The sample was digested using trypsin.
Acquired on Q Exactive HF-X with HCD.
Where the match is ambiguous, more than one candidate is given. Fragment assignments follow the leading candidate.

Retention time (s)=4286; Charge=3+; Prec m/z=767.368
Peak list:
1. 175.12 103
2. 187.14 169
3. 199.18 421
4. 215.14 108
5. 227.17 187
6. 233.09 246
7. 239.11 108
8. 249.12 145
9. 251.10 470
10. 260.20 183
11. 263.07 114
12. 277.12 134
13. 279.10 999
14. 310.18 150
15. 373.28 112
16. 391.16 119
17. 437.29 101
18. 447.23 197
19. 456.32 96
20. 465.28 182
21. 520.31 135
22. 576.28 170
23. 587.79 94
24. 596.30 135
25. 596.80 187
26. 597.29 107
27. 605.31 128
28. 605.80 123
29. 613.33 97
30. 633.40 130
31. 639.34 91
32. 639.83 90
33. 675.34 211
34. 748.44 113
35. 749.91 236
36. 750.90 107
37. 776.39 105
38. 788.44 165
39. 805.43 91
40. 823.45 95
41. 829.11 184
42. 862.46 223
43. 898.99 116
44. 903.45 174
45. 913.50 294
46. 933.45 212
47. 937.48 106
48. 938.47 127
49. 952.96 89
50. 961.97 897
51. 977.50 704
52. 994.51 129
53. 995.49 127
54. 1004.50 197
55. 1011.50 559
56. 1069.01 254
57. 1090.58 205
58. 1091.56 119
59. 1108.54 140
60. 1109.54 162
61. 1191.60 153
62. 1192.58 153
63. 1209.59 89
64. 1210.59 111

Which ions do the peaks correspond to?
310.18: y2, 447.23: y3, 576.28: y4, 675.34: y5, 788.44: y6, 903.45: y7, 1004.50: y8, 933.45: y16++, 961.97: y17++, 1011.50: y18++, 1069.01: y19++, 279.10: b2, 952.96: y17-H2O++, 251.10: a2

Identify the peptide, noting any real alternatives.
YDVGGGERFDSLTDLVEHYK (0.99)
Looks chimeric with: IITHPNFNGNTLDNDIM[Oxidation]LIK, 3+, precursor 767.06. Ions: 227.17: b2, 260.20: y2, 373.28: y3, 465.28: b4, 520.31: y4, 633.40: y5, 823.45: b7, 862.46: y7, 937.48: b8, 977.50: y8, 994.51: b9, 1090.58: y9